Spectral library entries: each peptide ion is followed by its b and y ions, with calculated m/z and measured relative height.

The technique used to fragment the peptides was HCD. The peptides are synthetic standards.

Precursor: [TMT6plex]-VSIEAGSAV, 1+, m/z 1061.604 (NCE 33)
329.239	46	b1
416.271	59	b2
529.355	42	b3
533.257	1	y6
658.397	100	b4
729.434	48	b5
786.456	33	b6
873.488	42	b7
944.525	24	b8

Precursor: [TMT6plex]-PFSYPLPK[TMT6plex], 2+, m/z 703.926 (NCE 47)
327.223	3	b1
376.276	29	y1
473.328	100	y2
561.323	43	b3
586.413	6	y3
683.465	12	y4
724.387	16	b4
821.440	4	b5
846.529	2	y5
934.524	2	b6

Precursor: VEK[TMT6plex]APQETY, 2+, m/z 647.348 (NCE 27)
182.081	16	y1
229.118	6	b2
283.129	27	y2
377.737	4	b5^2+
412.171	6	y3
441.766	21	b6^2+
506.287	45	b7^2+
556.811	64	b8^2+
586.376	30	b3
637.283	47	y5
657.413	100	b4
708.320	10	y6
882.525	35	b6
1011.567	34	b7
1065.578	12	y7

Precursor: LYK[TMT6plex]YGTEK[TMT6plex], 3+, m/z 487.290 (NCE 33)
277.155	13	b2
303.687	3	y3^2+
317.710	22	b3^2+
376.276	41	y1
399.242	1	b4^2+
478.276	1	b6^2+
505.318	48	y2
592.358	100	y6^2+
606.366	45	y3
634.413	50	b3
663.387	71	y4
673.890	29	y7^2+
797.476	3	b4
826.451	18	y5
854.497	3	b5

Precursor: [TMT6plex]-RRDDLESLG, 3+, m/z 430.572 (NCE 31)
189.123	10	y2
271.690	13	b2^2+
329.203	10	b3^2+
386.271	3	b1
386.717	65	b4^2+
443.259	14	b5^2+
507.780	95	b6^2+
551.296	100	b7^2+
607.838	6	b8^2+

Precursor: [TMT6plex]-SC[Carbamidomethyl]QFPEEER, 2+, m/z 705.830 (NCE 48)
175.119	100	y1
304.162	67	y2
317.202	30	b1
433.204	20	y3
477.233	57	b2
562.247	3	y4
605.291	81	b3
659.299	25	y5
752.360	24	b4
806.368	7	y6
934.427	2	y7
978.455	5	b6
1094.457	2	y8

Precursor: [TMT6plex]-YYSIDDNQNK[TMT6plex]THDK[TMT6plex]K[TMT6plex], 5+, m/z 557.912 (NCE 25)
329.211	15	y4^3+
362.894	4	y5^3+
367.270	52	y2^2+
376.276	25	y1
393.234	44	b1
424.784	53	y3^2+
481.980	40	y6^3+
493.313	60	y4^2+
519.994	100	y7^3+
543.837	56	y5^2+
556.297	74	b2
562.680	43	y8^3+

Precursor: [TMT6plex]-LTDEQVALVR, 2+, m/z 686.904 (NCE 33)
175.119	100	y1
274.187	7	y2
343.254	52	b1
387.271	7	y3
444.302	15	b2
458.309	7	y4
557.377	6	y5
559.329	89	b3
685.436	28	y6
688.371	28	b4
814.478	74	y7
816.430	49	b5
915.498	22	b6
929.505	15	y8
986.536	42	b7
1030.553	44	y9
1099.620	25	b8
1198.688	12	b9

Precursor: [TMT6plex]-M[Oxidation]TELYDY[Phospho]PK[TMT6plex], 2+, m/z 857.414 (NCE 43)
376.276	46	y1
377.206	10	b1
473.328	100	y2
478.253	2	b2
607.296	6	b3
716.358	21	y3
720.380	3	b4
831.385	8	y4
994.448	5	y5
998.470	2	b6
1107.532	2	y6
1236.575	2	y7
1337.623	1	y8